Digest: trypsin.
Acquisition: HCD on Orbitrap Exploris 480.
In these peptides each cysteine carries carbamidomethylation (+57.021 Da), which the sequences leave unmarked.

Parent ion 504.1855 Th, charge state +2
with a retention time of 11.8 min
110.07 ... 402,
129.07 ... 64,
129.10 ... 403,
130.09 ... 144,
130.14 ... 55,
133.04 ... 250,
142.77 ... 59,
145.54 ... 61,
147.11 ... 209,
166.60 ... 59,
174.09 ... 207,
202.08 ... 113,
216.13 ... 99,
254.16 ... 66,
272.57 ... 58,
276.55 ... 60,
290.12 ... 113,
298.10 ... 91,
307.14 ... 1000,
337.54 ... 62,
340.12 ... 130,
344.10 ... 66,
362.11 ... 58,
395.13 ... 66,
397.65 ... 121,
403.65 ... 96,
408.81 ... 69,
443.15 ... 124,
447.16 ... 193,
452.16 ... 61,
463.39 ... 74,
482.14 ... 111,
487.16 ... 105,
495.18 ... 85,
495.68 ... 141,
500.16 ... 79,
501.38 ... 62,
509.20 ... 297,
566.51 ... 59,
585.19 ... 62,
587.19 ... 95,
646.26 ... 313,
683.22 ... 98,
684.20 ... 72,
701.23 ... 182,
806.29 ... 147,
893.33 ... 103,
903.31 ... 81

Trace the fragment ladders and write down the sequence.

The precursor has m/z 504.1855 and charge 2+, which gives a neutral mass of 1006.356 Da.

y series | from C-terminus | start H2O + H+ (19.018):
y1 147.11: +128.09 = K
y2 307.14: +160.03 = C(+57.02)
y4 509.20: +202.06 = a gap, perhaps A + M, or D + S
y5 646.26: +137.06 = H
y6 806.29: +160.03 = C(+57.02)
y7 893.33: +87.04 = S
The gap from the last y ion to the whole peptide (MH+) is 114.03, which corresponds to N

b series (read from the N-terminus; start 1.007, a proton):
b2 202.08: +201.07 = a gap, perhaps N + S
b3 362.11: +160.03 = C(+57.02)
b 701.23: +339.12 = a gap of unknown composition
From the last b ion up to MH+ less water: 288.12 = a gap, perhaps C(+57.02) + K

What the steps support is NSCH(202.06 Da)CK; they leave the rest open.

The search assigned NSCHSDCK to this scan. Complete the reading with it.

202.06: SD, 202.059 by calculation
Its calculated mass is 1006.360 Da, and the precursor gives 1006.356.

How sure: confident, 99%
Ions assigned:
y1+ 147.11
y2+ 307.14
y4+ 509.20
y5+ 646.26
y6+ 806.29
y6++ 403.65
y7+ 893.33
y7++ 447.16
b2+ 202.08
b3+ 362.11
b6+ 701.23
y1-H2O+ 129.10
y1-NH3+ 130.09
y2-NH3+ 290.12
y6-NH3++ 395.13
b3-H2O+ 344.10
b4-NH3+ 482.14
b6-H2O+ 683.22
b6-NH3+ 684.20
a2+ 174.09
p-H2O++ 495.18
p-NH3++ 495.68
int CH 298.10
int HSD 340.12
int CHSD 500.16
H immonium 110.07
C(cam) immonium 133.04